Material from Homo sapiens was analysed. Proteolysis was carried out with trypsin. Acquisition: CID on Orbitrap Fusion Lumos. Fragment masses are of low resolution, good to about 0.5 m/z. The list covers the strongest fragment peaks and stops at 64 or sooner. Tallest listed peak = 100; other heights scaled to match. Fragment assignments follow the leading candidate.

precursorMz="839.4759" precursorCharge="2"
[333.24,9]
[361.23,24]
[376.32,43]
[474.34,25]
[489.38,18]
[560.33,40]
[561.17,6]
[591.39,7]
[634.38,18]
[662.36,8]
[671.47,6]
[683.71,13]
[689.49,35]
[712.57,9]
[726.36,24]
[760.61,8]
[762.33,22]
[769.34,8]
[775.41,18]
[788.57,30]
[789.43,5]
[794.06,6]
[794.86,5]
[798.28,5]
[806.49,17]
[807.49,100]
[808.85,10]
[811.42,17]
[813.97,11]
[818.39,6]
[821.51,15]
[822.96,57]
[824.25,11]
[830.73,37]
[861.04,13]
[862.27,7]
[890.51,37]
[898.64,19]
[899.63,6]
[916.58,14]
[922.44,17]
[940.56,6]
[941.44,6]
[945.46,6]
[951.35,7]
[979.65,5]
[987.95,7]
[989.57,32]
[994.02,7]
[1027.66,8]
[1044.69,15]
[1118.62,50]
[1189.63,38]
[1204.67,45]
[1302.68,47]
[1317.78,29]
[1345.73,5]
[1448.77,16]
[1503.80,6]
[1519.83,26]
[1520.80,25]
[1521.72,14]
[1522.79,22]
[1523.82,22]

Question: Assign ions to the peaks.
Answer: {"376.32": "y1", "489.38": "y2", "560.33": "y3", "689.49": "y4", "788.57": "y5", "916.58": "y6", "1044.69": "y7", "1204.67": "y8", "1317.78": "y9", "361.23": "b1", "474.34": "b2", "634.38": "b3", "762.33": "b4", "890.51": "b5", "989.57": "b6", "1118.62": "b7", "1189.63": "b8", "1302.68": "b9", "671.47": "y4-H2O", "898.64": "y6-H2O", "1027.66": "y7-NH3", "333.24": "a1", "830.73": "prec-H2O++", "561.17": "y3 iso1", "789.43": "y5 iso1"}

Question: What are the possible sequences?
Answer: (tmt)-MIC(cam)QQVEAIK(tmt) (0.99)

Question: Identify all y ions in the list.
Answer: y1, y2, y3, y4, y5, y6, y7, y8 and y9.

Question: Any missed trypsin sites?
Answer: None present.